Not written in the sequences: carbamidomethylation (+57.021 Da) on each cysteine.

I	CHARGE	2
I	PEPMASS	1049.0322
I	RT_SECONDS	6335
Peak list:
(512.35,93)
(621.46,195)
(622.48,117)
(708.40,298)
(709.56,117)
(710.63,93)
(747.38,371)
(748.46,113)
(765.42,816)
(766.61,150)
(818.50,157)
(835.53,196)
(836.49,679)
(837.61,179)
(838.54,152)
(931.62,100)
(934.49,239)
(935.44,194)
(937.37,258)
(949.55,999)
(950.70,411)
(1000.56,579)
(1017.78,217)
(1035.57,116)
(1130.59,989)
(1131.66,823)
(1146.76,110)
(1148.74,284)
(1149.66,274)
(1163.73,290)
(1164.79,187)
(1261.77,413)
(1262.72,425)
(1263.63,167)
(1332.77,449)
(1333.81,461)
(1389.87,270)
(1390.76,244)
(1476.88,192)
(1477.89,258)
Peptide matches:
1. (pyro)-QIPTPEDAVTILAGSPLS(ph)PK (prob. 0.90)
2. (pyro)-QIPTPEDAVTILAGS(ph)PLSPK (prob. 0.05)
Modifications: cyclisation to pyroglutamate on the N-terminus and phosphorylation on S18
Molecular formula: C91H150N21O33P
Calculated monoisotopic mass: 2096.0443 Da
Precursor mass error: +2.7 ppm
Matched intensity: 82%
Ions assigned (first sequence): 708.40 -> y6, 765.42 -> y7 +G, 836.49 -> y8 +A, 949.55 -> y9 +L, 1163.73 -> y11 +TI, 1262.72 -> y12 +V, 1333.81 -> y13 +A, 937.37 -> y18++, 835.53 -> b8, 934.49 -> b9 +V, 1035.57 -> b10 +T, 1148.74 -> b11 +I, 1261.77 -> b12 +L, 1332.77 -> b13 +A, 1389.87 -> b14 +G, 1476.88 -> b15 +S, 931.62 -> y9-H2O, 1146.76 -> y11-NH3, 747.38 -> b7-NH3, 1130.59 -> b11-H2O, 621.46 -> y5 or a6, 818.50 -> y8-H2O or b8-NH3, 709.56 -> y6 13C, 766.61 -> y7 13C, 837.61 -> y8 13C, 950.70 -> y9 13C, 1131.66 -> b11-H2O 13C, 1263.63 -> y12 13C, 1390.76 -> b14 13C

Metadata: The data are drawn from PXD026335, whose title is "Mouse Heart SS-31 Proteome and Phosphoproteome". The origin of the sample is Mus musculus. Sample details: material: heart; extract: phosphopeptide enrichment (Fe-IMAC); method: LTQ Orbitrap Velos, CID ion trap MS/MS. The proteins underwent trypsin digestion. Precursor fragmentation: CID. MS2 resolution: low (0.5 m/z tolerance).